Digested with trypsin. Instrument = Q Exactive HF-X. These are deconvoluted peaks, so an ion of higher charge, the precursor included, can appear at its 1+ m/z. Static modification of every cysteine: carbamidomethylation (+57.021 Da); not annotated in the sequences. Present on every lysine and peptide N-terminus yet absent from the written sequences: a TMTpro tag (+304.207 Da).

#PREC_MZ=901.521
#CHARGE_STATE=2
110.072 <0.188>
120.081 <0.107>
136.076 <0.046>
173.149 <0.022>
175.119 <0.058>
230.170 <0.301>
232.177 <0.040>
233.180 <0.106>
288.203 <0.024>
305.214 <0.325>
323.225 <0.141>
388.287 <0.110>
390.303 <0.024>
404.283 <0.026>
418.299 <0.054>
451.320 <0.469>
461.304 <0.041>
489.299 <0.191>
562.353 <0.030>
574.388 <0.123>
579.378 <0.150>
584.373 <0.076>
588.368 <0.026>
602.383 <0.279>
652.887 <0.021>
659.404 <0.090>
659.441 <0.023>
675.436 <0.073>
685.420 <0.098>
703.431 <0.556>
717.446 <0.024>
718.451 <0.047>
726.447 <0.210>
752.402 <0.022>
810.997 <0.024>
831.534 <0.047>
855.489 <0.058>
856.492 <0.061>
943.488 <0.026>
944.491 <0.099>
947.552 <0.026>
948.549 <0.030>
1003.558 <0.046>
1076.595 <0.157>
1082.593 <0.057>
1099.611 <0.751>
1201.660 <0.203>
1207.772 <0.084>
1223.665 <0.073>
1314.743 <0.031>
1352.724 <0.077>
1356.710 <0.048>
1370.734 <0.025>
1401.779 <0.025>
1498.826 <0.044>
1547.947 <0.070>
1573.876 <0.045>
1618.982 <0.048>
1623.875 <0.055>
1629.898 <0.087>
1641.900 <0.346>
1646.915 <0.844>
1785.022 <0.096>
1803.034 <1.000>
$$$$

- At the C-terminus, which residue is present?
  Lysine, K.

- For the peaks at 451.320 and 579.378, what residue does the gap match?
  The separation is 128.058, consistent with glutamine (Q) at residue mass 128.059.

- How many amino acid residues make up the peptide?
  Length: 10 residues.

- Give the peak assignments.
  120.08 -> Imm-F; 305.21 -> intact tag; 451.32 -> y1; 461.30 -> a2; 489.30 -> b2; 562.35 -> y2-NH3; 574.39 -> a3; 579.38 -> y2; 584.37 -> b3-H2O; 602.38 -> b3; 675.44 -> a4; 685.42 -> b4-H2O; 703.43 -> b4; 726.45 -> y3; 855.49 -> y4; 856.49 -> y4 13C; 947.55 -> b6; 948.55 -> b6 13C; 1076.60 -> b7; 1082.59 -> y6-NH3; 1099.61 -> y6; 1223.67 -> b8

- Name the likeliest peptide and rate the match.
  PSLTPFEFQK [0.99]

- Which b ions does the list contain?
  b2, b3, b4, b6, b7 and b8.

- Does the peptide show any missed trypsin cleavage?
  Zero.

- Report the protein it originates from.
  Laminin subunit gamma-1 (LAMC1, A0A9F2N4C2), residues 623 to 632.

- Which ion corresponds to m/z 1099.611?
  The ion at m/z 1099.611 is y6, corresponding to the last 6 residues (PFEFQK), charge 1+.